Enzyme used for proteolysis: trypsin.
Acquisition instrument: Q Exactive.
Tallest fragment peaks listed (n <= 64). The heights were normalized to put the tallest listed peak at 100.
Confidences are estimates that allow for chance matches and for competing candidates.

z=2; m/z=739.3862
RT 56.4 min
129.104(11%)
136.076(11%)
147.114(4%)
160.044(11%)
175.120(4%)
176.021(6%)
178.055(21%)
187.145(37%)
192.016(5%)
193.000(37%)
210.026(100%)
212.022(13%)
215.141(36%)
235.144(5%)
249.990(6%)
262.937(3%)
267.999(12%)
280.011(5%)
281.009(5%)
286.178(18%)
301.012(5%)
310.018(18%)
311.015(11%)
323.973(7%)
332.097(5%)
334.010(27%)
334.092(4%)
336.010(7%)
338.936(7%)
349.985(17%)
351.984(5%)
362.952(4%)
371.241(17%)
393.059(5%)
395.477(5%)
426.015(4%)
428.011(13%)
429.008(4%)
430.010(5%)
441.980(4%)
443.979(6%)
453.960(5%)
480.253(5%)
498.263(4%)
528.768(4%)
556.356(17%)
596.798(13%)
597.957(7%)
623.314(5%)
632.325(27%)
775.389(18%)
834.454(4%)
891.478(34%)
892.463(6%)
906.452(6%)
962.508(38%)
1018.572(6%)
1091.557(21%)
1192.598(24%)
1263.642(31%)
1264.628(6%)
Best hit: TLATEAGYDGKPVR
Confidence: 99%
Molecular formula: C64H104N18O22 | Theoretical neutral mass: 1476.7573 Da | Error: +0.4 ppm | Intensity explained: 42% | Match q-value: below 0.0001 | Neutral mass: 1476.758 Da | Residues whose order the peaks leave open: T1-L2, Y8-D9, G10-K11, P12-V13
Annotation:
962.51	y9
187.15	a2
215.14	b2
891.48	y8
1263.64	y12
632.33	y12^2
1192.60	y11
1091.56	y10
286.18	b3
556.36	y5
371.24	y3
596.80	y11^2
136.08	imm(Y)
623.31	y12-18^2
834.45	y7
498.26	b5-18
175.12	y1